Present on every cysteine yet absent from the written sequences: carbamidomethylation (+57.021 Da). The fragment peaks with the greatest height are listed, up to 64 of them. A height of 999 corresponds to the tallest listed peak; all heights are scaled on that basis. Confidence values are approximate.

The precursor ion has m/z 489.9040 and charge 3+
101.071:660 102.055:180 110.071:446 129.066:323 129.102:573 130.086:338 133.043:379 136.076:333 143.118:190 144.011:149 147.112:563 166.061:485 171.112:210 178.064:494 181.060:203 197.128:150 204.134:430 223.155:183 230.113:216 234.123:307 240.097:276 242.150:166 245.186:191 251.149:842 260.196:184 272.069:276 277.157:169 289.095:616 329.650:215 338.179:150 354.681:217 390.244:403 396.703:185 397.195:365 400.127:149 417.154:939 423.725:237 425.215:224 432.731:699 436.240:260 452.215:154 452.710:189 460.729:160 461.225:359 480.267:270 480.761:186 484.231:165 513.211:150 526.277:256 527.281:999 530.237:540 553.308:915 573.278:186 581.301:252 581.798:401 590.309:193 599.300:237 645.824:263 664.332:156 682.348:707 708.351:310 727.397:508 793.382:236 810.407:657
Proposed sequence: CQQLQQEYSRK
Assignment confidence: 0.99
PTMs: only the fixed ones; Molecular formula: C60H98N20O21S; Monoisotopic mass: 1466.6936 Da; Precursor mass error: -2.3 ppm; Intensity explained: 53%; Source protein: CDK5 regulatory subunit-associated protein 3 (CDK5RAP3, Q96JB5); Position in protein: 136-146; Protein's organism: Homo sapiens; Stretches of unproven order: C1-Q2, S9-R10
Peak assignments: 101.07 is Q immonium, 102.06 is E immonium, 129.10 is y1-H2O, 130.09 is y1-NH3, 133.04 is a1, 136.08 is Y immonium, 147.11 is y1, 242.15 is internal QL, 272.07 is b2-NH3, 277.16 is y4(2+), 289.10 is b2, 390.24 is y3, 396.70 is y6-H2O(2+), 397.20 is y6-NH3(2+), 400.13 is b3-NH3, 417.15 is b3, 460.73 is y7-H2O(2+), 461.23 is y7-NH3(2+), 484.23 is precursor-NH3(3+), 513.21 is b4-NH3, 526.28 is y8(2+), 530.24 is b4, 553.31 is y4, 581.30 is y9-H2O(2+), 581.80 is y9-NH3(2+), 590.31 is y9(2+), 645.82 is y10-NH3(2+), 664.33 is y5-H2O, 682.35 is y5, 793.38 is y6-NH3, 810.41 is y6

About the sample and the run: Taxonomy: Homo sapiens. Recorded for this sample: material: colorectal tissue, microdissected cells (FFPE); clinical group: normal mucosa. Proteolysis was carried out with trypsin. Fragmentation method: HCD.